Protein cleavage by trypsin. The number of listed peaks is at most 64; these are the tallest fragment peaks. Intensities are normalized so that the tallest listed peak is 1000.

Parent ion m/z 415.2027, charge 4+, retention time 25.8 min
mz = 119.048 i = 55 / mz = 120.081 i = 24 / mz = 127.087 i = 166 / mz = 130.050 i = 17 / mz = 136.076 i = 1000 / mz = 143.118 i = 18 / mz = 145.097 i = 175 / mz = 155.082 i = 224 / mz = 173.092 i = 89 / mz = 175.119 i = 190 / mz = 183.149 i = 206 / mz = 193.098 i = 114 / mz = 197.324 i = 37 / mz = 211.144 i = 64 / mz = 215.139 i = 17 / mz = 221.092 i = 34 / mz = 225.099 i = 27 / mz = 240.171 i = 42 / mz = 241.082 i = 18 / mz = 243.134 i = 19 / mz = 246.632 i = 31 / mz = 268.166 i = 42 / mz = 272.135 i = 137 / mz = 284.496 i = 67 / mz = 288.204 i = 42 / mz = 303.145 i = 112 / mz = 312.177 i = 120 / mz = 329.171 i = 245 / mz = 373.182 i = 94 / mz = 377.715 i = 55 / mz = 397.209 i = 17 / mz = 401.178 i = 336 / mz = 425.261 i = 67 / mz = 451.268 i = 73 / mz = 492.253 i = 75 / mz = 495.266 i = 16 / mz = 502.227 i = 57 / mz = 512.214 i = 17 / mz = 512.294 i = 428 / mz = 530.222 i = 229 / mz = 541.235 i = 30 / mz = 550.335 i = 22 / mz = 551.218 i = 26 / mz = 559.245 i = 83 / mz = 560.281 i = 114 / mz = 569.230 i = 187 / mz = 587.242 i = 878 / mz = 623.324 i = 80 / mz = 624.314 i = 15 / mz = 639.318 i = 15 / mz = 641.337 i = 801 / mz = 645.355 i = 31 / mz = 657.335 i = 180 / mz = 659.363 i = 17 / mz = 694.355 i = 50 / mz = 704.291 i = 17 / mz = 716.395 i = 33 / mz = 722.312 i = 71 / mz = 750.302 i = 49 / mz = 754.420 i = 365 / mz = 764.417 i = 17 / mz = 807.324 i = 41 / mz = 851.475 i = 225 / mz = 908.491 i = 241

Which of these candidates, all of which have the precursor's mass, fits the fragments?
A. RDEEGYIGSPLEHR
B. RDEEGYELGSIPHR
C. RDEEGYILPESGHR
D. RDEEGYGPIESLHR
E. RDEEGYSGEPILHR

D (RDEEGYGPIESLHR). Matched b and y ions stand at 8 for A, 8 for B, 8 for C, 16 for D and 10 for E.

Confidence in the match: confident, 99%
Explained peaks:
127.09,internal GP-CO
136.08,immonium Y
155.08,internal GP
175.12,y1
183.15,internal PI-CO
193.10,internal GY-CO
211.14,internal PI
215.14,internal IE-CO
221.09,internal GY
243.13,internal IE
268.17,internal GPI
272.14,b2
284.50,y7+++
312.18,y2
373.18,a3
377.72,y6++
397.21,internal GPIE
401.18,b3
425.26,y3
495.27,y4-NH3
502.23,a4
512.21,b4-H2O
512.29,y4
530.22,b4
559.25,a5
569.23,b5-H2O
587.24,b5
623.32,y5-H2O
624.31,y5-NH3
641.34,y5
722.31,a6
750.30,b6
754.42,y6
807.32,b7
851.48,y7
908.49,y8